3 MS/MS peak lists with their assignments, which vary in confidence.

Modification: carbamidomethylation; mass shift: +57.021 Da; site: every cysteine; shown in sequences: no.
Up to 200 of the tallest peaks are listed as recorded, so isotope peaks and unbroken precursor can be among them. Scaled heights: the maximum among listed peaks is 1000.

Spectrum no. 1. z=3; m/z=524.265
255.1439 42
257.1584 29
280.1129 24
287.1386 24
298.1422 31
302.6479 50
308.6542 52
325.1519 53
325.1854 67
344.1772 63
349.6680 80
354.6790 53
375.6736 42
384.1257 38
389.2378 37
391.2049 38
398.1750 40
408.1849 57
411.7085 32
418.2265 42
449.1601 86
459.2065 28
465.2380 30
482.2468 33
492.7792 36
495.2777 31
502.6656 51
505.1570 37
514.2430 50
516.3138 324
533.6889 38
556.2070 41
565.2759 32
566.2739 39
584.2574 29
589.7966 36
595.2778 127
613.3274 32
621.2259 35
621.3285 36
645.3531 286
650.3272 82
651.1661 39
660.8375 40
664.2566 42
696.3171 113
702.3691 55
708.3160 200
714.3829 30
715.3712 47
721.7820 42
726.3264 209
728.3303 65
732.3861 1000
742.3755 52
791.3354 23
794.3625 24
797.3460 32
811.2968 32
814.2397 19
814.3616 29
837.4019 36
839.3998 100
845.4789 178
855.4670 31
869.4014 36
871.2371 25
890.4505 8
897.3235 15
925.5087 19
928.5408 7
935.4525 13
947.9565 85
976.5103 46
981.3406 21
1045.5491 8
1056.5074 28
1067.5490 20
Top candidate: (+26)-SKHESMISELEVR (prob. 25%)
Explained peaks:
516.3138 → y4
645.3531 → y5
732.3861 → y6
845.4789 → y7
976.5103 → y8
595.2778 → b5
298.1422 → b5^2
726.3264 → b6
839.3998 → b7
257.1584 → y2-17
714.3829 → y6-18
715.3712 → y6-17
1045.5491 → y9-18
708.3160 → b6-18
459.2065 → SELE internal

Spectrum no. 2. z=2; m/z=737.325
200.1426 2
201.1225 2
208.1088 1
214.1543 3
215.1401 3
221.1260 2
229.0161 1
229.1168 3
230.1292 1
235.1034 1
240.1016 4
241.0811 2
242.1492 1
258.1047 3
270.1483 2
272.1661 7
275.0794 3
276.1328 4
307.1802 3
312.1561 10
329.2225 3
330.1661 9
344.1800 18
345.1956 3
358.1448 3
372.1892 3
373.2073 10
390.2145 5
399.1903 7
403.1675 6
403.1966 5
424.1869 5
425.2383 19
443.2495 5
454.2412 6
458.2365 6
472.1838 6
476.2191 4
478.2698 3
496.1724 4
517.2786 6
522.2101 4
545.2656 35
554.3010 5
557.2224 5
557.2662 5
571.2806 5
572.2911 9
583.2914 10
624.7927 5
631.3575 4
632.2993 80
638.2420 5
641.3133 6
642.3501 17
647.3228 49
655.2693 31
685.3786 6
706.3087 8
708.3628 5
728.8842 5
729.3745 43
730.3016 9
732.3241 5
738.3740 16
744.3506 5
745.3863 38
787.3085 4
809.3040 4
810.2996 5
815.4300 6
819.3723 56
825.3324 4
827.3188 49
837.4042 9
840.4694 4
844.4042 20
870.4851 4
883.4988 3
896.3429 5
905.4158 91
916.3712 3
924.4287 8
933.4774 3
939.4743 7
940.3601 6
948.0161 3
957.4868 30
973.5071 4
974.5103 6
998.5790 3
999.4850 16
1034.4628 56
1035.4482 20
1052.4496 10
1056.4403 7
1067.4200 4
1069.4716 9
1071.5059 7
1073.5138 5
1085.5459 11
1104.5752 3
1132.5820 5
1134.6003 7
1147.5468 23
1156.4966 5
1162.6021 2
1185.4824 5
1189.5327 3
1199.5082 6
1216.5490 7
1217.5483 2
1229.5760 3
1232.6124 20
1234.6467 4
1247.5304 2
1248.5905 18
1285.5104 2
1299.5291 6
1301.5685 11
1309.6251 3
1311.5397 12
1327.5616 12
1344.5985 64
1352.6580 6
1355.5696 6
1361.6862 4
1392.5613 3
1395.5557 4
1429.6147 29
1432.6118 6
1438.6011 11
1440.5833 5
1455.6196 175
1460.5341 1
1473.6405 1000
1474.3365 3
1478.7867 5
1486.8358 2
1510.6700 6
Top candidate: EQFLDGDAWTNR with a sodium ion in place of a proton (+21.982 Da) (unlocalised) (prob. 40%)
Explained peaks:
390.2145 → y3
647.3228 → y5
819.3723 → y7
1069.4716 → y9
1216.5490 → y10
1344.5985 → y11
258.1047 → b2
655.2693 → b5
827.3188 → b7
1185.4824 → b10
1299.5291 → b11
744.3506 → y6-18
1052.4496 → y9-17
1199.5082 → y10-17
1327.5616 → y11-17
240.1016 → b2-18
241.0811 → b2-17
638.2420 → b5-17
809.3040 → b7-18
810.2996 → b7-17
1067.4200 → b9-17
1473.6405 → p
1217.5483 → y10 iso1

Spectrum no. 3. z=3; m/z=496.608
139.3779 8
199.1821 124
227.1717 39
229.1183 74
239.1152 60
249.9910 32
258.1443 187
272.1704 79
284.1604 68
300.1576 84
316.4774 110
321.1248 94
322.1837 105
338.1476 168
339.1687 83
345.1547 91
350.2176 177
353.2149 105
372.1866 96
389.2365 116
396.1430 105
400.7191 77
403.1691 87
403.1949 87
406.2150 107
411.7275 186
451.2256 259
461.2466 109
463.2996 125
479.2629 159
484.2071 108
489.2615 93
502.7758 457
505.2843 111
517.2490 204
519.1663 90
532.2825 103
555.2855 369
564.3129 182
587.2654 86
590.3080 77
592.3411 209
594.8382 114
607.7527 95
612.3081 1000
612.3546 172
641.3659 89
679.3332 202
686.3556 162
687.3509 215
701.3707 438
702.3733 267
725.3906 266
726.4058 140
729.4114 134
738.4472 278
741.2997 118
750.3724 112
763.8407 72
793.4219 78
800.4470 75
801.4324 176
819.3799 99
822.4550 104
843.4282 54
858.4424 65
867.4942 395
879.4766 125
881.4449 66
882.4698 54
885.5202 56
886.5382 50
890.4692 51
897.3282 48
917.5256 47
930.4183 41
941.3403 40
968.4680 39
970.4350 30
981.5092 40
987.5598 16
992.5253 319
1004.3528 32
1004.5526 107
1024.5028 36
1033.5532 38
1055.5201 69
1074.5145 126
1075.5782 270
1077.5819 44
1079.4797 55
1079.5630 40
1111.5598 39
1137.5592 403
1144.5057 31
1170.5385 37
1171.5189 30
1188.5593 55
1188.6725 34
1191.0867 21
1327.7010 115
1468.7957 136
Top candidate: ADILAHEIHVLEK (prob. 98%)
Cleavages seen: 6 of 12
Explained peaks:
389.2365 → y3
738.4472 → y6
867.4942 → y7
1004.5526 → y8
502.7758 → y8^2
1075.5782 → y9
1188.6725 → y10
594.8382 → y10^2
300.1576 → b3
750.3724 → b7
258.1443 → y2-18

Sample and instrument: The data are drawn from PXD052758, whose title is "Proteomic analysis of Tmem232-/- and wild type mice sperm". Origin (species): Mus musculus. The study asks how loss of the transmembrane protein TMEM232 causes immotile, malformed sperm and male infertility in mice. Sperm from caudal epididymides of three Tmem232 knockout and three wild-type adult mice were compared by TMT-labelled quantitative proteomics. Enzyme: trypsin. Mass spectrometer used: timsTOF Pro. The software merged each recognised isotope cluster into one peak at charge 1.